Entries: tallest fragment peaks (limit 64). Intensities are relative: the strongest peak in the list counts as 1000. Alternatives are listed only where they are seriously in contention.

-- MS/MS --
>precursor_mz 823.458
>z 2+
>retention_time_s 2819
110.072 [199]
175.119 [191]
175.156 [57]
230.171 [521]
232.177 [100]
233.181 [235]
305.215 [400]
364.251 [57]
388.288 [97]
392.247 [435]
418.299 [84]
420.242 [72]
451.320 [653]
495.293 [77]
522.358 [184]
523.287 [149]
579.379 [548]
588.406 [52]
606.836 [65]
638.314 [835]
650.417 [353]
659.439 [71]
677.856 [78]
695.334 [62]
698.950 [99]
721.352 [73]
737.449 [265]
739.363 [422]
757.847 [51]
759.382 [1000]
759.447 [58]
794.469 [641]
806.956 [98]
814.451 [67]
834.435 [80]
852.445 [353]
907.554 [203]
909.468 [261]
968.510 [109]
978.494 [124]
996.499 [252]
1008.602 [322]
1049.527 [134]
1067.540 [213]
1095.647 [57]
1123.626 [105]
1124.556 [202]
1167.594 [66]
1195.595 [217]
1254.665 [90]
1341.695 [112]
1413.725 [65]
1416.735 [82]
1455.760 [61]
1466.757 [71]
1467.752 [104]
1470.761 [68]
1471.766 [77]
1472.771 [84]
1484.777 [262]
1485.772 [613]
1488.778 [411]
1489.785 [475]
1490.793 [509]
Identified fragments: b3 (638.31) | y1 (451.32) | y6 (794.47) | y3 (579.38) | b1 (392.25) | b4 (739.36) | whole tag (305.22) | b5 (852.45) | y4 (650.42) | y8 (1008.60) | y5 (737.45) | b6 (909.47) | b7 (996.50) | b10 (1195.60) | b8 (1067.54) | y7 (907.55) | b9 (1124.56) | y2 (522.36) | b2 (523.29) | b8-H2O (1049.53) | b7-H2O (978.49) | a7 (968.51) | y9 (1123.63) | y10 (1254.67) | b5-H2O (834.44) | a2 (495.29) | b4-H2O (721.35) | p-H2O 2+ (814.45) | a10 (1167.59) | a1 (364.25)
First choice: (+304.21)-SMDTLGSAGAK(+304.21) (confidence 99%)
Mods: a TMTpro tag on the N-terminus and a TMTpro tag on K11; Chemical formula: C57[13C]14H122N14[15N]4O23S; Theoretical neutral mass: 1644.9002 Da; Backbone bonds with an ion: 10 of 10; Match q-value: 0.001; Protein: Acyl-CoA dehydrogenase family member 11 (ACAD11, Q709F0); Measured neutral mass: 1644.901 Da

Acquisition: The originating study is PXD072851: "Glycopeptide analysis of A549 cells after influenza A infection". Conditions of this sample: organism: Homo sapiens; influenza A virus; strain: A549; material: cells; fraction: F14. Proteins were digested with trypsin. Fragmentation type: HCD.